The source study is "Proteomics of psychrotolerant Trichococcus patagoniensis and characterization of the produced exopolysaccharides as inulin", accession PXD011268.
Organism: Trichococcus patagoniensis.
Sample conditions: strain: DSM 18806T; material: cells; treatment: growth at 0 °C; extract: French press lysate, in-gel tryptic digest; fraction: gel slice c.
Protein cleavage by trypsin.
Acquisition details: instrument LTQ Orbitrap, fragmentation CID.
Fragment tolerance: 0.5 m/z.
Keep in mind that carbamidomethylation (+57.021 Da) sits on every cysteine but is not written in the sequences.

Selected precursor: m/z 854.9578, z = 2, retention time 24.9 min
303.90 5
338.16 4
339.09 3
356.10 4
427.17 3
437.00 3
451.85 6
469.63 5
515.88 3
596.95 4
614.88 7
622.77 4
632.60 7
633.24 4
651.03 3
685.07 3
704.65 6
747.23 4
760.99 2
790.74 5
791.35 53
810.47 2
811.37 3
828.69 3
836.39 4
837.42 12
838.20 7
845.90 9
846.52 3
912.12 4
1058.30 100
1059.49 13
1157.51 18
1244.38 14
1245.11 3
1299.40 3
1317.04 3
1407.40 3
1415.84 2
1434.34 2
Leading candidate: STLYSVPDCQAIVKK (prob. 99%)
Mods: only the fixed ones
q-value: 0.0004
Protein match: Putative N6-adenine-specific DNA methylase (C8U37_10954, A0A2T5IKE1)
Species: Trichococcus patagoniensis
Measured neutral mass: 1707.901 Da
Residues the ladder does not order: T2-L3, P7-V13
Peaks accounted for: y3-H2O (356.10), a4 (437.00), y11++ (622.77), b6-H2O (633.24), b6 (651.03), y14++ (811.37), precursor-H2O++ (845.90), y9 (1058.30), y9 isotope (1059.49), y10 (1157.51), y11 (1244.38), y12 (1407.40), b13 (1434.34)